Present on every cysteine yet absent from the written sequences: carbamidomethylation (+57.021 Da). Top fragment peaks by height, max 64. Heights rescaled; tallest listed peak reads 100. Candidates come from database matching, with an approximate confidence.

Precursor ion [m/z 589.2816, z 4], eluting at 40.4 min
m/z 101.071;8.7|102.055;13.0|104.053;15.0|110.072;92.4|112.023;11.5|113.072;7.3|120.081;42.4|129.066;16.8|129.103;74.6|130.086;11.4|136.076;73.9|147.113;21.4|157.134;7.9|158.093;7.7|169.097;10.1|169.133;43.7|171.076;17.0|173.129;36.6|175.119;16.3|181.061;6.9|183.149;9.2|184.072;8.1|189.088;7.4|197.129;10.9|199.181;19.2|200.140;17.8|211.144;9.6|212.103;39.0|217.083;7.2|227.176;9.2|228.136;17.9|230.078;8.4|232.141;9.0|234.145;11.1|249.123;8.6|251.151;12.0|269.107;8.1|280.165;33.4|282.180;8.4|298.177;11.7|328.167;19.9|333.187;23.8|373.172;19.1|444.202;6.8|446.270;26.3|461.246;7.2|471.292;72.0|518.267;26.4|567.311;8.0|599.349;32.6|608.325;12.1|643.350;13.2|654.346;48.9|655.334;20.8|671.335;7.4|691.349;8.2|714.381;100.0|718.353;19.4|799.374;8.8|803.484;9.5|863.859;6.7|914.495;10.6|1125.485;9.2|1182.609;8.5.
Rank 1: TDNNILILHMNM[Oxidation]ESGHGGATGR 55%; TDNNILILHM[Oxidation]NMESGHGGATGR 35%
Localization is not certain.
Source protein: Protease 2 (ptrB, S5ZKZ4); Location: 676-697; Observed mass: 2353.097 Da
Explained peaks (top candidate):
m/z 101.071;8.7 [?]|102.055;13.0 [immonium E]|104.053;15.0 [immonium M]|110.072;92.4 [immonium H]|112.023;11.5 [?]|113.072;7.3 [?]|120.081;42.4 [?]|129.066;16.8 [?]|129.103;74.6 [?]|130.086;11.4 [?]|136.076;73.9 [?]|147.113;21.4 [?]|157.134;7.9 [?]|158.093;7.7 [y1-NH3]|169.097;10.1 [?]|169.133;43.7 [?]|171.076;17.0 [?]|173.129;36.6 [?]|175.119;16.3 [y1]|181.061;6.9 [?]|183.149;9.2 [?]|184.072;8.1 [?]|189.088;7.4 [a2]|197.129;10.9 [?]|199.181;19.2 [?]|200.140;17.8 [?]|211.144;9.6 [?]|212.103;39.0 [?]|217.083;7.2 [b2]|227.176;9.2 [?]|228.136;17.9 [?]|230.078;8.4 [?]|232.141;9.0 [y2]|234.145;11.1 [?]|249.123;8.6 [?]|251.151;12.0 [?]|269.107;8.1 [?]|280.165;33.4 [?]|282.180;8.4 [?]|298.177;11.7 [?]|328.167;19.9 [y7++]|333.187;23.8 [y3]|373.172;19.1 [?]|444.202;6.8 [?]|446.270;26.3 [?]|461.246;7.2 [y5]|471.292;72.0 [?]|518.267;26.4 [y6]|567.311;8.0 [?]|599.349;32.6 [?]|608.325;12.1 [?]|643.350;13.2 [?]|654.346;48.9 [?]|655.334;20.8 [y7]|671.335;7.4 [b6]|691.349;8.2 [?]|714.381;100.0 [?]|718.353;19.4 [?]|799.374;8.8 [y9]|803.484;9.5 [?]|863.859;6.7 [?]|914.495;10.6 [?]|1125.485;9.2 [?]|1182.609;8.5 [?].

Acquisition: The sample: organism: Treponema pedis; material: cell pellet. Digestion of the proteins employed trypsin. MS instrument: Q Exactive.